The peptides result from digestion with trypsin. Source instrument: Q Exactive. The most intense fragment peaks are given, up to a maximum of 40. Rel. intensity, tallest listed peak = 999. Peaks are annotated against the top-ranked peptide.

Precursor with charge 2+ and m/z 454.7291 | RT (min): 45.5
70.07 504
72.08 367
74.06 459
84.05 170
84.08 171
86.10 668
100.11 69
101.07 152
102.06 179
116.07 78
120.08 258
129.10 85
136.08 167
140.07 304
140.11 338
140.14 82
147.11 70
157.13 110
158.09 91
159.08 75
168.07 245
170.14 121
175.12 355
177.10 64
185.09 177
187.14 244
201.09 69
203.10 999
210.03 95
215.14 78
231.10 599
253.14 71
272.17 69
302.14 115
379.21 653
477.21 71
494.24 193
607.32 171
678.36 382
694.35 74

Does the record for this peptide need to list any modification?
Modifications to report: none.

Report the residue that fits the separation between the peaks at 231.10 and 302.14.
The two peaks differ by 71.04; this matches alanine (A), residue mass 71.04.

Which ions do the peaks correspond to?
74.06 -> a1, 84.05 -> Imm-E-H2O, 86.10 -> Imm-L/I, 102.06 -> Imm-E, 120.08 -> Imm-F, 158.09 -> y1-NH3, 175.12 -> y1, 201.09 -> internal EA, 203.10 -> a2, 231.10 -> b2, 302.14 -> b3, 379.21 -> y3, 477.21 -> y4-NH3, 494.24 -> y4, 607.32 -> y5, 678.36 -> y6

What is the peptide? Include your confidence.
TEALDGFR
Posterior probability: 0.99

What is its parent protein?
Uncharacterized protein (MSMEI_1224, I7F7Y9), residues 332 to 339.